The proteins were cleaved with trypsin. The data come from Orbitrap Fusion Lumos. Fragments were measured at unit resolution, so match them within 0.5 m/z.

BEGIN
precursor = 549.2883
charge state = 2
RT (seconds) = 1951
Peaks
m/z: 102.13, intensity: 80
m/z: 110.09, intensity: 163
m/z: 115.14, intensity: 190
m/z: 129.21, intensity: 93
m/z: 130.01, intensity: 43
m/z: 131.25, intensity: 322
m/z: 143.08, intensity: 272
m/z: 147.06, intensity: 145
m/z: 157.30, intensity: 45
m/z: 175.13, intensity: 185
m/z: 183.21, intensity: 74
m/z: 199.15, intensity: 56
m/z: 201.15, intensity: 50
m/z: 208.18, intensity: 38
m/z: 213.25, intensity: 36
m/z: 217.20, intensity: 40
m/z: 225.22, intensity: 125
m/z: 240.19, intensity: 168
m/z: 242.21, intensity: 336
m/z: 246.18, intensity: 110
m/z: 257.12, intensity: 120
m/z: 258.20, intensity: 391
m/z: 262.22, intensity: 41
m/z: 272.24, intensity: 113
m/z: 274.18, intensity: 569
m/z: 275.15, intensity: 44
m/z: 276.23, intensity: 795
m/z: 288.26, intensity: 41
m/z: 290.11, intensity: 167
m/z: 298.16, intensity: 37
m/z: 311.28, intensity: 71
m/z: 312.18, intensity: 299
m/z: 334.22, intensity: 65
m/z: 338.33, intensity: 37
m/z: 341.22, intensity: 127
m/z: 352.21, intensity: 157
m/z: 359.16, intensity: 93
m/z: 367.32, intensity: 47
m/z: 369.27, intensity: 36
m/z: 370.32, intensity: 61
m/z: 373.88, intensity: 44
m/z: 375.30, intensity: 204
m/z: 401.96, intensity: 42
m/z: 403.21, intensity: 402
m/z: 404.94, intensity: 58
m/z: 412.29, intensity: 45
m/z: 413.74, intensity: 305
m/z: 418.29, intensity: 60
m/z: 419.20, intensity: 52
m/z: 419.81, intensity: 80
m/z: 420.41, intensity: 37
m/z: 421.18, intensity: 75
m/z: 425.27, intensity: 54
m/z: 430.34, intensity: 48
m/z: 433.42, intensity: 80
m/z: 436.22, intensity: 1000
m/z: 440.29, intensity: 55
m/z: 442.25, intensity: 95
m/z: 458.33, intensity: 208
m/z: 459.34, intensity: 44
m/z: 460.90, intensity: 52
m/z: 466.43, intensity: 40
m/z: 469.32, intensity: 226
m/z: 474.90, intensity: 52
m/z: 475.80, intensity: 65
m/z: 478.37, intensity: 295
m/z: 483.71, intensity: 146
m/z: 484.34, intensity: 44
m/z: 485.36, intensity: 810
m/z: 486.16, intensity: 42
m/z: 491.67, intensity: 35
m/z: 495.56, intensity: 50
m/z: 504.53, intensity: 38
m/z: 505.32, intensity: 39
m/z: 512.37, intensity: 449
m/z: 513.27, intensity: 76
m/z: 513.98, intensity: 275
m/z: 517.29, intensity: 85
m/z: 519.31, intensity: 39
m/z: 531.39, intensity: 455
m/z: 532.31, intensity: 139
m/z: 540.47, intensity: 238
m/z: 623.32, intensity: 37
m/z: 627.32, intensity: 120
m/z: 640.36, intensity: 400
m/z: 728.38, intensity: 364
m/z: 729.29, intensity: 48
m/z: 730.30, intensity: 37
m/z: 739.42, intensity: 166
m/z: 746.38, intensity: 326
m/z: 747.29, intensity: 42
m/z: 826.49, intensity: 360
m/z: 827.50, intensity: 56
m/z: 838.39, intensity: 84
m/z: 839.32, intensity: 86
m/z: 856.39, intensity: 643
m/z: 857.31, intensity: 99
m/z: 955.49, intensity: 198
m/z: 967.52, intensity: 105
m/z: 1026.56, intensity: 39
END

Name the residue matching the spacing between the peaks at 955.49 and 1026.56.
With a residue mass of 71.04, alanine (A) matches the gap of 71.07.

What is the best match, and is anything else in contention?
AAESVQHTVR 99%

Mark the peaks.
175.13  y1+
274.18  y2+
375.30  y3+
512.37  y4+
640.36  y5+
739.42  y6+
370.32  y6++
826.49  y7+
413.74  y7++
955.49  y8+
478.37  y8++
1026.56  y9+
513.98  y9++
143.08  b2+
272.24  b3+
359.16  b4+
458.33  b5+
257.12  y2-NH3+
623.32  y5-NH3+
341.22  b4-H2O+
440.29  b5-H2O+
115.14  a2+
540.47  precursor-H2O++
110.09  immonium H
459.34  b5+ iso1
513.27  y4+ iso1
827.50  y7+ iso1

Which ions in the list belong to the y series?
y1, y2, y3, y4, y5, y6, y7, y8 and y9.

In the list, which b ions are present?
b2, b3, b4 and b5.

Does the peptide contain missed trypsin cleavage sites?
The peptide contains none.